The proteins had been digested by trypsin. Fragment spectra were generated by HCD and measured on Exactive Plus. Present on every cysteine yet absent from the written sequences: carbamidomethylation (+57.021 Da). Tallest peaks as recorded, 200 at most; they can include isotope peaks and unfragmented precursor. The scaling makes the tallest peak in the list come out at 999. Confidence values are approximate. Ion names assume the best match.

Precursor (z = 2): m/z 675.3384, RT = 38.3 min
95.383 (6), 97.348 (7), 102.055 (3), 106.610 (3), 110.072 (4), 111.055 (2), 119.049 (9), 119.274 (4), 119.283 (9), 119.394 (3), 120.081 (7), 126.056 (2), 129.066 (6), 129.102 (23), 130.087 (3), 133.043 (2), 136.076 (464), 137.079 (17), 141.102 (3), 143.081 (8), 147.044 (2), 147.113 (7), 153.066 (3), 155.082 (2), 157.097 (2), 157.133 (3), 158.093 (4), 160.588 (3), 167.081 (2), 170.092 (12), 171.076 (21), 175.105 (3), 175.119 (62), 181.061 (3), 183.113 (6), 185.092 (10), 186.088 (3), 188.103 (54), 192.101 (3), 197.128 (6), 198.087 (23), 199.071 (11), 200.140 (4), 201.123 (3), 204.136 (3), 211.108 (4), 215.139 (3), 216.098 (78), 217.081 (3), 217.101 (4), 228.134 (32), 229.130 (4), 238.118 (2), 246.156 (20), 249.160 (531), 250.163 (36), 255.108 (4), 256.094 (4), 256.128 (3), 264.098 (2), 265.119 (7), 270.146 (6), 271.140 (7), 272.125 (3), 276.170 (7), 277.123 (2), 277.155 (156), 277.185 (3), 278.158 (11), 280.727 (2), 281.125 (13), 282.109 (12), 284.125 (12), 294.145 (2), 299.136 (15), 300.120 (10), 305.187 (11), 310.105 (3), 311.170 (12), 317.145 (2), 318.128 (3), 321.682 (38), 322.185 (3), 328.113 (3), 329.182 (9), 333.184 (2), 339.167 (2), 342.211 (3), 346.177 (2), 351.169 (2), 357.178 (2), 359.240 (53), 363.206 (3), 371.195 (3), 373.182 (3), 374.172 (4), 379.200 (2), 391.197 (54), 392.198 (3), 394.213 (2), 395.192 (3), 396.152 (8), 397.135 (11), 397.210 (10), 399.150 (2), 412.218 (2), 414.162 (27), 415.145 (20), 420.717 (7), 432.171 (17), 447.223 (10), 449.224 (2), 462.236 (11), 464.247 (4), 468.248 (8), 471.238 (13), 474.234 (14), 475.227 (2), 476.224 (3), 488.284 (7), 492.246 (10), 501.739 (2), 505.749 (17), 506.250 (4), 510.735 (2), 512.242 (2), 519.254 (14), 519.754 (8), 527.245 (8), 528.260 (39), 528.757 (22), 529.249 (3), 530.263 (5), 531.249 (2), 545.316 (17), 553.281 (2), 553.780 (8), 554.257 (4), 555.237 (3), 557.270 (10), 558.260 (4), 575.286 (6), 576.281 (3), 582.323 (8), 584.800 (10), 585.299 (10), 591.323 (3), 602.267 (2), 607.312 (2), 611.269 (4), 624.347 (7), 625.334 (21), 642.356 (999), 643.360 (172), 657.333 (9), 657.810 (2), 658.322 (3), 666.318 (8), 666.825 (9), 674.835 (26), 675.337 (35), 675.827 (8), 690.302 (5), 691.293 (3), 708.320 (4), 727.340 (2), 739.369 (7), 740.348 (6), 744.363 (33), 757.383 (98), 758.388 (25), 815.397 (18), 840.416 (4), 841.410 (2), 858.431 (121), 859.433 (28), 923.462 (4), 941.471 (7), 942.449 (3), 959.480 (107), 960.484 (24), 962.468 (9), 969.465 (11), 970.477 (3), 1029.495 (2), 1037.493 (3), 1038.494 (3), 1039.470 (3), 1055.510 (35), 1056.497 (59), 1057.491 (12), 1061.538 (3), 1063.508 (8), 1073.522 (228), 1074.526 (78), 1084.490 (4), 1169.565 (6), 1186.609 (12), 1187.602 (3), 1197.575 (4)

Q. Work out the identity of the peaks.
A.
y1+: 175.119
y2+: 246.156
y3+: 359.240
y4+: 488.284
y6+: 642.356
y6++: 321.682
y7+: 757.383
y8+: 858.431
y9+: 959.480
y10+: 1073.522
y11+: 1186.609
b2+: 277.155
b3+: 391.197
b4+: 492.246
b6+: 708.320
y1-NH3+: 158.093
y2-NH3+: 229.130
y3-NH3+: 342.211
y6-H2O+: 624.347
y6-NH3+: 625.334
y7-H2O+: 739.369
y8-H2O+: 840.416
y8-H2O++: 420.717
y9-H2O+: 941.471
y9-NH3+: 942.449
y9-H2O++: 471.238
y10-H2O+: 1055.510
y10-NH3+: 1056.497
y10-H2O++: 528.260
y11-H2O++: 584.800
b3-NH3+: 374.172
b4-H2O+: 474.234
b5-H2O+: 575.286
b6-H2O+: 690.302
b6-NH3+: 691.293
a2+: 249.160
a3+: 363.206
a4+: 464.247
precursor-NH3++: 666.825
precursor++: 675.337
internal-PG: 155.082
internal-NT-CO: 188.103
internal-NT-H2O: 198.087
internal-TD-H2O: 199.071
internal-LN-CO: 200.140
internal-NT: 216.098
internal-TD: 217.081
internal-LN: 228.134
internal-PGE: 284.125
internal-NTT-H2O: 299.136
internal-TTD-H2O: 300.120
internal-LNT-H2O: 311.170
internal-NTT: 317.145
internal-TTD: 318.128
internal-LNT: 329.182
internal-GELA: 371.195
internal-PGEL: 397.210
internal-DPGE: 399.150
internal-NTTD: 432.171
internal-PGELA: 468.248
imm E: 102.055
imm Y: 136.076
imm Y 13C: 137.079
internal-NT 13C: 217.101
a2+ 13C: 250.163
b2+ 13C: 278.158
y6++ 13C: 322.185
b3+ 13C: 392.198
y10-H2O++ 13C: 528.757
y11-H2O++ 13C: 585.299
y6+ 13C: 643.360
y7+ 13C: 758.388
y8+ 13C: 859.433
y9+ 13C: 960.484
y10-NH3+ 13C: 1057.491
y10+ 13C: 1074.526

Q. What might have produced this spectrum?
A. YLNTTDPGELAR (near certain, 99%)

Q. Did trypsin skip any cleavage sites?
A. The peptide contains none.

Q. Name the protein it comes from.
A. 3-isopropylmalate dehydratase small subunit (leuD, Q2RG99), residues 24 to 35; it is shared, with other genes numbering 1.

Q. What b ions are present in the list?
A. b2, b3, b4 and b6.

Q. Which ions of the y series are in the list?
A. y1, y2, y3, y4, y6, y7, y8, y9, y10 and y11.